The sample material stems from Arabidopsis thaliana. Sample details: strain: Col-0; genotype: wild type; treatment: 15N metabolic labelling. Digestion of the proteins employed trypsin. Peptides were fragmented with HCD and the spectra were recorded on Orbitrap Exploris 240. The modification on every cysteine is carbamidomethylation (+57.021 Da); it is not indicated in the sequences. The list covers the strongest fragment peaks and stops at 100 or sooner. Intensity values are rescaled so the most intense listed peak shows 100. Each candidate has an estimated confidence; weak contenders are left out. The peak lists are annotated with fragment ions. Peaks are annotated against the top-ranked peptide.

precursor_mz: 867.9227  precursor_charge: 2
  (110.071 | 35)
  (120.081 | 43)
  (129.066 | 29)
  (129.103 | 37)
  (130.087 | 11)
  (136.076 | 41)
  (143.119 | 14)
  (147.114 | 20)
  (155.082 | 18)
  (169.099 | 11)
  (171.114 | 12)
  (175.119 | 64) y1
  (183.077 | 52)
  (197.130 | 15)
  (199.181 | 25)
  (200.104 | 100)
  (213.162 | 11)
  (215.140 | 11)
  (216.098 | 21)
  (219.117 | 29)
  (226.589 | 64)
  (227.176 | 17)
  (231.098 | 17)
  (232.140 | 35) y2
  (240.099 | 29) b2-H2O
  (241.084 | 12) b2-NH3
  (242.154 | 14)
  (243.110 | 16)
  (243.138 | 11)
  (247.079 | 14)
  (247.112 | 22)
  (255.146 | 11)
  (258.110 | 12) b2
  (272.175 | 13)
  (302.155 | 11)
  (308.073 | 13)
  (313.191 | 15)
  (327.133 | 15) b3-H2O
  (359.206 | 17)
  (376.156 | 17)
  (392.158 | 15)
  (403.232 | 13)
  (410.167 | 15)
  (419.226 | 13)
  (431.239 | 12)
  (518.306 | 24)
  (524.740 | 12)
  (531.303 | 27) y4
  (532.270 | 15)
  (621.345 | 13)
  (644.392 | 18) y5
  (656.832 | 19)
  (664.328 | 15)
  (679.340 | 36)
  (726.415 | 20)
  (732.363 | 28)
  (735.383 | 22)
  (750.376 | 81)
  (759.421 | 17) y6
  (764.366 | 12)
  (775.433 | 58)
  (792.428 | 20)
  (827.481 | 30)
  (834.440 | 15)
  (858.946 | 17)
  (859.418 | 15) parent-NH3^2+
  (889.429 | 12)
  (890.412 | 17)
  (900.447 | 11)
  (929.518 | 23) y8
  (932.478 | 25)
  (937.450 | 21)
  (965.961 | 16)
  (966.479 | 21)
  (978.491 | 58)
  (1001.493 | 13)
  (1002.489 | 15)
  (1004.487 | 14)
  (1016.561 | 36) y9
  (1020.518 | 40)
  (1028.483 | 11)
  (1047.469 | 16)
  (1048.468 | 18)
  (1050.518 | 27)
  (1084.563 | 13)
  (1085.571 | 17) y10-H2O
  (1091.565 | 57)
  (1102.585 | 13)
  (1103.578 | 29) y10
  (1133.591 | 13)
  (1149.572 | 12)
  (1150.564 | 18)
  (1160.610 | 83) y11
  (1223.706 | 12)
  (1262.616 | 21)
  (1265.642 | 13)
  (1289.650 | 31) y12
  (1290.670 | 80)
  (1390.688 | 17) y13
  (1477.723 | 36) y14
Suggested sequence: EQSTEGSSGLDIWLGR
Assignment confidence: 0.99
Elemental formula: C73H115N21O28 | Calculated mass: 1733.8220 Da | Share of listed intensity explained: 21% | Backbone bonds with an ion: 12 of 15 | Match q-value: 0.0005